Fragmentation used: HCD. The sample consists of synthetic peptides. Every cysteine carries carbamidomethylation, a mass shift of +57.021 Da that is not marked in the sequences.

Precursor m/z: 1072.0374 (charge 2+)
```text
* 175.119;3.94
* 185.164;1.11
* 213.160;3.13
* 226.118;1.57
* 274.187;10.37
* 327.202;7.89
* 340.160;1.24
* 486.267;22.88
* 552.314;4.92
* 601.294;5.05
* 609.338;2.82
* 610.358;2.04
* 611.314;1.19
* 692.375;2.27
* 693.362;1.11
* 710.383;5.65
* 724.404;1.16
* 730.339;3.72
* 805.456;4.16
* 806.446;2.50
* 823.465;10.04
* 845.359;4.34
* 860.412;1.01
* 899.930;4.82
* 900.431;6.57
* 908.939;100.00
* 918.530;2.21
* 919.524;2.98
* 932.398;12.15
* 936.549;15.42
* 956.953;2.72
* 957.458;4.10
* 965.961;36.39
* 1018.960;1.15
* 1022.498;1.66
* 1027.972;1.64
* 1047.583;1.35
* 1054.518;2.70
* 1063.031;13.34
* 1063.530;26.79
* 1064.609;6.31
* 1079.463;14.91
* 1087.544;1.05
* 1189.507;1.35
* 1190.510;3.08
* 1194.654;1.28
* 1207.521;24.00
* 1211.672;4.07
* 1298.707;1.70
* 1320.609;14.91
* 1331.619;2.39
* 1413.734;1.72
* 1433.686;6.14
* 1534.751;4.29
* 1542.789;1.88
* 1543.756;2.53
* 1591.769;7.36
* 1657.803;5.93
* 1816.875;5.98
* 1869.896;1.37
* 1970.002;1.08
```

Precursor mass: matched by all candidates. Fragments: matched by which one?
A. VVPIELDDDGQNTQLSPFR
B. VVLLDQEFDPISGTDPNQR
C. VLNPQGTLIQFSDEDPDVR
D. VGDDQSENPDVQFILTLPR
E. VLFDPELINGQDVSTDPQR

C, VLNPQGTLIQFSDEDPDVR. b and y ions matched: 2 for A, 4 for B, 32 for C, 3 for D and 4 for E.

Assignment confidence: confident, 99%
Interpreted peaks:
y16^2	908.94
y17^2	965.96
p-17^2	1063.53
y10	1207.52
y4	486.27
b9	936.55
y9	1079.46
y11	1320.61
p-18^2	1063.03
y8	932.40
y2	274.19
b8	823.47
b3	327.20
y14	1591.77
y16-17^2	900.43
b10	1064.61
y12	1433.69
y16	1816.88
b15	1657.80
b7	710.38
y5	601.29
b5	552.31
y16-18^2	899.93
y7	845.36
y13	1534.75
b8-18	805.46
y17-17^2	957.46
b11	1211.67
y1	175.12
y6	730.34
b2	213.16
y10-17	1190.51
b9-17	919.52
b6	609.34
y17-18^2	956.95
b8-17	806.45
b7-18	692.38
b9-18	918.53
internal-PQGTLI	610.36
b14	1542.79
b13	1413.73
b12	1298.71
y18^2	1022.50
internal-PQ	226.12
b17	1869.90
b10-17	1047.58
y10-18	1189.51
b11-17	1194.65
internal-NPQ	340.16
a2	185.16
b7-17	693.36
y15^2	860.41